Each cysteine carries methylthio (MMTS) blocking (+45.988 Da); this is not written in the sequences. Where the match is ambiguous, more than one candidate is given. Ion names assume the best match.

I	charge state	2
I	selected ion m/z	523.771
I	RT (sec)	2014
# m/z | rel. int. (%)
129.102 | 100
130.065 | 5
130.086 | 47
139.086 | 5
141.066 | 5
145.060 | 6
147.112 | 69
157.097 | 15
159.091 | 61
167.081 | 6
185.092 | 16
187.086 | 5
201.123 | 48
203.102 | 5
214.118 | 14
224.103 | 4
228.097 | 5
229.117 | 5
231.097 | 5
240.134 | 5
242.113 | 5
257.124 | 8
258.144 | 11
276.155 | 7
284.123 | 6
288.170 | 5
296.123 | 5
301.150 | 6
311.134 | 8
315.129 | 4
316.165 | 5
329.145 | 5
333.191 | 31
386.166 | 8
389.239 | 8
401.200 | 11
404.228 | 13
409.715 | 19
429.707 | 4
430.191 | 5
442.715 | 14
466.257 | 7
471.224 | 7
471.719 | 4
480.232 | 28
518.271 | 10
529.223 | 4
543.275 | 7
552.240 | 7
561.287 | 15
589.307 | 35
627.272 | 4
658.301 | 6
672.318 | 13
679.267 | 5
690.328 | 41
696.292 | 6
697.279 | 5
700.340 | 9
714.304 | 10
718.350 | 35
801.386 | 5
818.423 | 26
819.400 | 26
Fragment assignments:
147.112: y1 +K
276.155: y2 +E
389.239: y3 +L
561.287: y5 +GD
690.328: y6 +E
818.423: y7 +K
409.715: y7(2+)
466.257: y8(2+) +L
229.117: b2 +DL
543.275: b5 +KEG
658.301: b6 +D
129.102: y1-H2O
130.086: y1-NH3
258.144: y2-H2O
672.318: y6-H2O
401.200: y7-NH3(2+)
201.123: a2
430.191: KEGD internal
Sequences that fit:
  DLKEGDLEK - confident, 99%
Modifications: none
Calculated mass: 1045.5292 Da
Explained intensity: 48%
Residues the ladder does not order: none

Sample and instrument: organism=Marchantia polymorpha. The peptides come from proteins digested with trypsin. For these measurements the instrument was Orbitrap Exploris 480 and fragmentation was done by HCD.